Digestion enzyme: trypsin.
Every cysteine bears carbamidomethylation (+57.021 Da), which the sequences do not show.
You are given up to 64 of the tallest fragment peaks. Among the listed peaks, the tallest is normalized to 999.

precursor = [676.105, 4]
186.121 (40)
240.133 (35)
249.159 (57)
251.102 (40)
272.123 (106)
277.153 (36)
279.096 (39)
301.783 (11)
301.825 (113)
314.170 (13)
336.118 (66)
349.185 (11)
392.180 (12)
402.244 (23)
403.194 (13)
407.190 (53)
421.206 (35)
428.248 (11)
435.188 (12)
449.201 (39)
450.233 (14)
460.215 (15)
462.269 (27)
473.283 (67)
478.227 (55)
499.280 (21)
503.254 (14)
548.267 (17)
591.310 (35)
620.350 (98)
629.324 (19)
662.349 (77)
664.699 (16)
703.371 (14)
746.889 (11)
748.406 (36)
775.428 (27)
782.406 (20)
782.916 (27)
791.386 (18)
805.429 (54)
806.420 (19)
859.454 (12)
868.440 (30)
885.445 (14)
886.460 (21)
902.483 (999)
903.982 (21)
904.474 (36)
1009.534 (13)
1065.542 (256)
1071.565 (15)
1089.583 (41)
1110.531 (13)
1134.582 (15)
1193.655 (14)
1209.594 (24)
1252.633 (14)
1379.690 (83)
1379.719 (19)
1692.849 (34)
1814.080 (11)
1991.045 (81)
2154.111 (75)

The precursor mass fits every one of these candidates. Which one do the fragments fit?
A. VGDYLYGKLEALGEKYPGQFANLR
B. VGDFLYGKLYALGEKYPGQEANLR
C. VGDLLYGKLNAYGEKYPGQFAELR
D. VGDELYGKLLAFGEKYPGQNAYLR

Option A, VGDYLYGKLEALGEKYPGQFANLR.

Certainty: high
Fragment ions:
186.121 int GK
249.159 int YL-CO
251.102 int DY-CO
272.123 b3
277.153 int YL
279.096 int DY
314.170 int LEA
336.118 int GDY
349.185 int YGK
392.180 int DYL
402.244 y3
403.194 int EKY-H2O
407.190 a4
421.206 int EKY
428.248 int GKLE
435.188 b4
449.201 int GDYL
462.269 int LYGK
473.283 y4
478.227 int GEKY
548.267 b5
620.350 y5
746.889 y13^2+
748.406 y6
782.406 y14^2+
805.429 y7
885.445 y8-NH3
902.483 y8
1009.534 b9
1065.542 y9
1193.655 y10
1209.594 b11
1379.719 b13
1692.849 y15
1991.045 y18
2154.111 y19